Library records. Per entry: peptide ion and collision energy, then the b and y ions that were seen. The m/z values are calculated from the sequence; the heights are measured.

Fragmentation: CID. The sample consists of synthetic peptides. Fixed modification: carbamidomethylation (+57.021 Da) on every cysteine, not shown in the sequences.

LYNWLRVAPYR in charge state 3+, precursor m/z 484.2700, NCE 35
587.828   999 [y9 2+]
669.359   380 [y10 2+]
435.235   240 [y3]
530.806   160 [y8 2+]
277.155   140 [b2]
508.787   140 [b8 2+]
437.767   90 [y7 2+]
605.341   90 [y5]
381.224   60 [y6 2+]
423.735   50 [b6 2+]
473.269   50 [b7 2+]
506.272   40 [y4]
391.198   30 [b3]
577.277   20 [b4]

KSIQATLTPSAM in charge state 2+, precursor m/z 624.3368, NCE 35
843.493   999 [b8]
405.180   749 [y4]
742.446   300 [b7]
506.228   280 [y5]
549.811   200 [b11 2+]
528.314   100 [b5]
1098.615   90 [b11]
720.360   80 [y7]
1027.578   70 [b10]
791.397   50 [y8]
221.095   30 [y2]
457.277   30 [b4]
470.777   20 [b9 2+]
514.293   20 [b10 2+]
919.455   20 [y9]
308.127   10 [y3]
422.250   10 [b8 2+]
629.362   10 [b6]

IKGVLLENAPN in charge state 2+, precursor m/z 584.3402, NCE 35
938.567   999 [b9]
230.114   639 [y2]
624.444   559 [b6]
527.798   519 [y10 2+]
518.313   480 [b10 2+]
511.360   440 [b5]
753.487   440 [b7]
544.236   280 [y5]
657.320   280 [y6]
770.404   280 [y7]
867.530   160 [b8]
301.151   120 [y3]
312.726   120 [b6 2+]
398.276   120 [b4]
469.787   120 [b9 2+]
926.494   120 [y9]
242.186   80 [b2]
415.194   80 [y4]